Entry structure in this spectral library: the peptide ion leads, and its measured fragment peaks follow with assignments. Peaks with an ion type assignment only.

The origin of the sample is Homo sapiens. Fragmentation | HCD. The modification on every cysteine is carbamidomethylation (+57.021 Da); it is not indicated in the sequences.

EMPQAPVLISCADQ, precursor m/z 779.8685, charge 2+
- 297.155; 100 int(PQA)
- 147.076; 88 y1
- 580.202; 87 y5
- 262.103; 82 y2
- 434.133; 82 int(SCAD)
- 226.118; 82 int(PQ)
- 248.069; 57 int(SC)
- 333.140; 47 y3
- 319.106; 46 int(SCA)
- 557.238; 42 b5
- 606.359; 41 int(PQAPVL)
- 493.276; 39 int(PQAPV)
- 1002.490; 38 y9
- 310.212; 38 int(PVL)
- 130.050; 38 y1-NH3
- 866.440; 36 b8
- 979.527; 33 b9
- 539.227; 29 b5-H2O
- 493.171; 28 y4
- 423.296; 27 int(PVLI)
- 693.285; 26 y6
- 347.101; 24 int(CAD)
- 245.076; 20 y2-NH3
- 468.190; 18 b4-H2O
- 233.095; 17 a2
- 562.191; 16 y5-H2O
- 806.370; 15 y7
- 244.092; 15 y2-H2O
- 197.128; 12 int(PV)
- 753.357; 11 b7
- 486.201; 10 b4
- 357.158; 10 int(MPQ)
- 232.075; 9 int(CA)
- 428.196; 9 int(MPQA)
- 261.089; 9 b2
- 381.249; 9 int(APVL)
- 315.130; 8 y3-H2O
- 951.531; 8 a9
- 432.190; 8 int(ISCA)
- 361.153; 8 int(ISC)
How sure: 0.99